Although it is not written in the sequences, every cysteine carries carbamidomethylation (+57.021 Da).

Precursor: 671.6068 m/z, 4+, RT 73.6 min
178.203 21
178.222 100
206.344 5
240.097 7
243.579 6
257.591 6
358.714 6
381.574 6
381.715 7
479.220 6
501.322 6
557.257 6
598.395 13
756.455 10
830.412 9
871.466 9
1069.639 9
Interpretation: EQGVTFPAIGSQAAEQAK(+114.04)ASPALVAK
Confidence in the match: toss-up
Assigned peaks:
b2-18	240.097
y6	598.395
y8	756.455
b8	830.412
y10	1069.639

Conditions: Sample organism: Homo sapiens. Sample details: strain: HEK293T; material: cells; genotype: mysterin ATPase mutant (K2426A/K2775A) overexpression; extract: K-ε-GG ubiquitin remnant peptide enrichment. Cleavage enzyme: trypsin. How were the spectra acquired? On Orbitrap Fusion Lumos, using HCD.